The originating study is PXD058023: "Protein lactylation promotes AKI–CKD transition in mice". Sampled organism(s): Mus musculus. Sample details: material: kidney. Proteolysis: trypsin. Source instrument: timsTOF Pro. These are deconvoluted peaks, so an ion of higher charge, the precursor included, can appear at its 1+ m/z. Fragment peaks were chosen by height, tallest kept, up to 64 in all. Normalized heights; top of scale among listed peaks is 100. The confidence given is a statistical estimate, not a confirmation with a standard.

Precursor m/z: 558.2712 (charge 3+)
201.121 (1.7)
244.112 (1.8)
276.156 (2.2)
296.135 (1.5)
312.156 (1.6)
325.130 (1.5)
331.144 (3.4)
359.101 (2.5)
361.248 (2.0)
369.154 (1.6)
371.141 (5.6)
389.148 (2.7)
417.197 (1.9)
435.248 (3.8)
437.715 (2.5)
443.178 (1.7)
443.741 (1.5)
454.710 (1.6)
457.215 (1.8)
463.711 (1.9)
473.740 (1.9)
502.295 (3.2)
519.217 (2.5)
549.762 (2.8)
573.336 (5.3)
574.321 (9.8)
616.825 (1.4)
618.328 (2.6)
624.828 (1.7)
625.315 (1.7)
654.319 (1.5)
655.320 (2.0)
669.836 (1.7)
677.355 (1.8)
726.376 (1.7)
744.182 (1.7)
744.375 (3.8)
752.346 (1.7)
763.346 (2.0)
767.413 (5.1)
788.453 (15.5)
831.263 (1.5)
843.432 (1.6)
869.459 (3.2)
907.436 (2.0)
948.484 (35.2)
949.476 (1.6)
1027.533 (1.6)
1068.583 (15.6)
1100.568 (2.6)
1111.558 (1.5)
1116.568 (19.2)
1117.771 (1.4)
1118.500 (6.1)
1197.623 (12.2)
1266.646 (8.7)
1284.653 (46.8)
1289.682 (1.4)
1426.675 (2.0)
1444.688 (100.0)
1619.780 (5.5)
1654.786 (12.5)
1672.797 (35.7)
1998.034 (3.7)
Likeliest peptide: EVC[Carbamidomethyl]SEK[Lactyl]TGHAEVVR
Match confidence: 0.75
Observed mass: 1671.792 Da
Explained peaks:
* 201.12 = a2
* 296.14 = internal-TGH
* 371.14 = b3-H2O
* 389.15 = b3
* 417.20 = internal-SEK[Lactyl]
* 502.30 = y4
* 573.34 = y5
* 767.41 = y7
* 1068.58 = y9
* 1197.62 = y10
* 1266.65 = y11-H2O
* 1284.65 = y11
* 1426.68 = y12-H2O
* 1444.69 = y12
* 1672.80 = precursor